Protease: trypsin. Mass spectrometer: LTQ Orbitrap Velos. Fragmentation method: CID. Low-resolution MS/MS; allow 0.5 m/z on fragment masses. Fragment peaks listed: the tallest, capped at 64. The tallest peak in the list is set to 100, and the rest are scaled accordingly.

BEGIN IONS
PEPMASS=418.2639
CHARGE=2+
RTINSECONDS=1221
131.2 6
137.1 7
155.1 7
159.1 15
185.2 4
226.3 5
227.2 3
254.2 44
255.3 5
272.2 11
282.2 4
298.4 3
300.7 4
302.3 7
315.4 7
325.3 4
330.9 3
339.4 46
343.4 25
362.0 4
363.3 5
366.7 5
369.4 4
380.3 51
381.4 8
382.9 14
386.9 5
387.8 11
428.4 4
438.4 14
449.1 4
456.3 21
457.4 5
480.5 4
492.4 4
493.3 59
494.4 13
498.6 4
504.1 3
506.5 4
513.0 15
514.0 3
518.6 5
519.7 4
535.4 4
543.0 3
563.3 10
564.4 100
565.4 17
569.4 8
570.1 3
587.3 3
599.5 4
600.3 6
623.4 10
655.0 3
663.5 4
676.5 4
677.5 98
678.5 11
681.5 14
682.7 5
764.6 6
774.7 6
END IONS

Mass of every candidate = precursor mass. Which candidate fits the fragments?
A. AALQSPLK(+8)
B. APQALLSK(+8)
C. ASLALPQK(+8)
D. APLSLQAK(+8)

Candidate C: ASLALPQK(+8). For the b and y ions, the match counts are 5 for A, 4 for B, 14 for C and 7 for D.

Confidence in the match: confident, 99%
Marked peaks: 155.1 (y1 +K(+8)); 380.3 (y3 +PQ); 493.3 (y4 +L); 564.4 (y5 +A); 677.5 (y6 +L); 339.4 (y6^2); 764.6 (y7 +S); 382.9 (y7^2); 159.1 (b2 +AS); 272.2 (b3 +L); 343.4 (b4 +A); 456.3 (b5 +L); 681.5 (b7 +PQ); 363.3 (y3-NH3); 254.2 (b3-H2O); 325.3 (b4-H2O); 438.4 (b5-H2O); 535.4 (b6-H2O); 131.2 (a2); 381.4 (y3 isotope); 457.4 (b5 isotope); 494.4 (y4 isotope); 565.4 (y5 isotope); 678.5 (y6 isotope); 682.7 (b7 isotope)